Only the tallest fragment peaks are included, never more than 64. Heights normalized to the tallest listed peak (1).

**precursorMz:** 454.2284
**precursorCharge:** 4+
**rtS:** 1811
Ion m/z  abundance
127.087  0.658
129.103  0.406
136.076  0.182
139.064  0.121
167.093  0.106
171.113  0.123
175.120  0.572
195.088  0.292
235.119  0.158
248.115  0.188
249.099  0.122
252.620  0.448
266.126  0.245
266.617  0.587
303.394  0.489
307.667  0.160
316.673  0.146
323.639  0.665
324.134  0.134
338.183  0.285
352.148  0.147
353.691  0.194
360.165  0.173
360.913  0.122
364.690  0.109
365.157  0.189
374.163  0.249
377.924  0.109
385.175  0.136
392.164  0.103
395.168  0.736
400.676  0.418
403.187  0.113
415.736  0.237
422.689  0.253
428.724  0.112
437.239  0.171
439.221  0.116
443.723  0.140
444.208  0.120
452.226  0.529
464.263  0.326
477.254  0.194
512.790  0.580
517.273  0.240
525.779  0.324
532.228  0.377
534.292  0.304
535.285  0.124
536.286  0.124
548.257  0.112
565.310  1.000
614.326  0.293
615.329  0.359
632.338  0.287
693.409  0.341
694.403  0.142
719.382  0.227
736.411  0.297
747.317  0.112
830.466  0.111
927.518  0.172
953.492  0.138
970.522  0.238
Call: HGAEHNTPPHK(+43.01)INYR
Chance of being right: 80%
Not ruled out: something unlisted (20%)
Annotation: 136.076 immonium Y; 167.093 a2; 175.120 y1; 195.088 b2; 235.119 internal PH; 248.115 b3-H2O; 266.126 b3; 266.617 b5²⁺; 323.639 b6²⁺; 338.183 y2; 360.165 b10³⁺; 365.157 b7-H2O²⁺; 374.163 b7²⁺; 395.168 b4; 422.689 b8²⁺; 428.724 y6-NH3²⁺; 437.239 y6²⁺; 452.226 y3; 477.254 y7-NH3²⁺; 525.779 y8-NH3²⁺; 532.228 b5; 534.292 y8²⁺; 565.310 y4; 719.382 y5-NH3; 736.411 y5; 747.317 b7; 953.492 y7-NH3; 970.522 y7

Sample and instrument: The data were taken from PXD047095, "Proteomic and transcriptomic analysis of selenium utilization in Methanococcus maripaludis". Organism of origin: Methanococcus maripaludis. Peptides were generated by digestion with trypsin. Instrument and fragmentation method: Q Exactive, HCD.